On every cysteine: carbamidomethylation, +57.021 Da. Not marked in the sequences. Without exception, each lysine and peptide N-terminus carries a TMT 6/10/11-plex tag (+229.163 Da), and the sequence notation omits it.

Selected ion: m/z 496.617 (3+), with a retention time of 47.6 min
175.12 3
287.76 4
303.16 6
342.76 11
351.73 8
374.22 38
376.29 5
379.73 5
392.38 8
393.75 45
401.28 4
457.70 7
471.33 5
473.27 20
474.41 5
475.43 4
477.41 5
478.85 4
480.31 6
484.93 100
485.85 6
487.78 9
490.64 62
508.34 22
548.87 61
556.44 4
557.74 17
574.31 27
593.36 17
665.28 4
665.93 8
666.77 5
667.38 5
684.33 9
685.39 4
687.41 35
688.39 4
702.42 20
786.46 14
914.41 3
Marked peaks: 175.12 -> y1 | 287.76 -> y5++ | 303.16 -> y2 | 342.76 -> y6-H2O++ | 351.73 -> y6++ | 374.22 -> y3 | 392.38 -> y7-H2O++ | 393.75 -> b6++ | 401.28 -> y7++ | 457.70 -> b7++ | 471.33 -> b3 | 473.27 -> y4 | 474.41 -> y4 13C | 490.64 -> parent-H2O+++ | 508.34 -> b8++ | 548.87 -> b9-H2O++ | 557.74 -> b9++ | 574.31 -> y5 | 593.36 -> b10++ | 687.41 -> b5 | 688.39 -> b5 13C | 702.42 -> y6 | 786.46 -> b6 | 914.41 -> b7
Candidates, best first:
- GLATDVQTVAQR | secure
Monoisotopic mass: 1486.8306 Da
Bonds covered: 8 of 11
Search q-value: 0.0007
Species: Homo sapiens
Measured neutral mass: 1486.829 Da
Termini: one end was not made by the enzyme
Order taken from the database: G1-A3, T4-D5

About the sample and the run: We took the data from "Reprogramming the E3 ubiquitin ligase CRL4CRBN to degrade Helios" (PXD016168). The sample was taken from Homo sapiens. Sample details: run type: fraction series; strain: Jurkat; material: cells; health: T-cell acute lymphoblastic leukemia cell line; time: 4 hours; tmt channels: vehicle (DMSO) x3, ALV1 1 µM, ALV2 1 µM; fraction: 6. The peptides result from digestion with trypsin. The measurements used Orbitrap Fusion Lumos as the mass spectrometer and CID for fragmentation. MS2 resolution: low (0.5 m/z tolerance).